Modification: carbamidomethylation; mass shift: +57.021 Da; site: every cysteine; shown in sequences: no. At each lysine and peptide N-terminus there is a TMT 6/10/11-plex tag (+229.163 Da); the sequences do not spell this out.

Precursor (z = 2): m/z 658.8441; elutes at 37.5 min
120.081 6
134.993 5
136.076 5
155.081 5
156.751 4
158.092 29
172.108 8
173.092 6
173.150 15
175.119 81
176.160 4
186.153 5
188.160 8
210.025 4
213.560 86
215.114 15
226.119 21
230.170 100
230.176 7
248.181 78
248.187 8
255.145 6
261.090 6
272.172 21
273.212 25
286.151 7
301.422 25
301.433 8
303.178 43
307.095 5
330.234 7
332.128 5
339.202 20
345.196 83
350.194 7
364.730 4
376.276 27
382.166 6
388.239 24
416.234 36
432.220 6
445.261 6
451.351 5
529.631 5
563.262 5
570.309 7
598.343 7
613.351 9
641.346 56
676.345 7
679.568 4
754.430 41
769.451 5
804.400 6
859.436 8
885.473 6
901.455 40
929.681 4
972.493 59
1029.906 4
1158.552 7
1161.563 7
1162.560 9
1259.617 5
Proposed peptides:
- DAPGALMEAGR (prob. 0.99)
Modified residues: only the fixed ones | Matched intensity: 61% | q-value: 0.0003 | Organism: Mus musculus | Observed mass: 1315.674 Da | Residues the ladder does not order: A9-G10
Assignments: y1 175.119, y3 303.178, y4 432.220, y5 563.262, y6 676.345, y8 804.400, y9 901.455, y10 972.493, b1 345.196, b2 416.234, b4 570.309, b5 641.346, b6 754.430, b7 885.473, y1-NH3 158.092, y2-NH3 215.114, y3-NH3 286.151, a2 388.239, a5 613.351, int. PG 155.081, int. APG 226.119, int. ME 261.090, int. MEA 332.128, int. PGAL 339.202, intact tag 230.170

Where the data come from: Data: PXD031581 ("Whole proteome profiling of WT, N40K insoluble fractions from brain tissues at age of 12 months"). Sampled organism(s): Mus musculus. Sample details: run type: fraction series; material: hippocampus; time: 12 months of age; extract: RIPA-insoluble fraction (8 M urea, 2% SDS); tmt mix: wild type and N40K transgenic; fraction: 29. Enzyme: trypsin. The instrument in this experiment was Q Exactive HF; ions were fragmented by HCD.